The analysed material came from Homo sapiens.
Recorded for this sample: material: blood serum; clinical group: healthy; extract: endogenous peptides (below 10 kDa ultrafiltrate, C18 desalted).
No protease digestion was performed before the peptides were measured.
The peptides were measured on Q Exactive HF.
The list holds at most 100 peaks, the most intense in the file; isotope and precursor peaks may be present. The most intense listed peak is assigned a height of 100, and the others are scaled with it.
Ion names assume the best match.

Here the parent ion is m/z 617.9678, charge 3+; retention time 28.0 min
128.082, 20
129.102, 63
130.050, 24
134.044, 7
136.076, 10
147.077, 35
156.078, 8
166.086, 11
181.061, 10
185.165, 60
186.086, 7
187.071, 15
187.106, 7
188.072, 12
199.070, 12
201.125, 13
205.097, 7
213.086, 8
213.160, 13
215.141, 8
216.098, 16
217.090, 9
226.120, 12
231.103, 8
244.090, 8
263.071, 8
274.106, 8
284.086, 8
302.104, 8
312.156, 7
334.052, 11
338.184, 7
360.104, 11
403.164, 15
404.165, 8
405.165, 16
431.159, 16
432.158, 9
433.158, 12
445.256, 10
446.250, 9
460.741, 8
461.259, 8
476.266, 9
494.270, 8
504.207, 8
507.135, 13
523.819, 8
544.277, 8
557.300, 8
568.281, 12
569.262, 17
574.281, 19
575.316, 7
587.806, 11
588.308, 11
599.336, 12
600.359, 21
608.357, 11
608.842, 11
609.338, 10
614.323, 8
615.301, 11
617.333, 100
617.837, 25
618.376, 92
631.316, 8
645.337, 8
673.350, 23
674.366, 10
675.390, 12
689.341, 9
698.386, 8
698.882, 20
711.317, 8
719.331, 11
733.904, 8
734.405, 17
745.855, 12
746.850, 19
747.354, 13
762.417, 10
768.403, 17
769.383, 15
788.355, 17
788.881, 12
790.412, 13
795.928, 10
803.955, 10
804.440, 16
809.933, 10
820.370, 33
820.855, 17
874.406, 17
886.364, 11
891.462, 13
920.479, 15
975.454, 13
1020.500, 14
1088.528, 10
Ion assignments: y4 at 476.266, y6 at 675.390, y7 at 804.440, y8 at 891.462, y8²⁺ at 446.250, y9 at 1020.500, y12²⁺ at 689.341, y13²⁺ at 746.850, y14²⁺ at 820.370, b2 at 213.160, y2-H2O at 201.125, a2 at 185.165, y13²⁺ M+1 at 747.354
Top candidate: LVM(ox)DDEIESEAKKESL
Reliability: 90%
Modifications: oxidation on M3; Chemical formula: C77H130N18O32S; Calculated mass: 1850.8819 Da; Error: -0.2 ppm; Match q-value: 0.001; Source protein: Nexilin (NEXN, Q0ZGT2); Organism: Homo sapiens; Order not fixed by the main ion series: L1-V2, D5-I7, A11-K12, K13-L16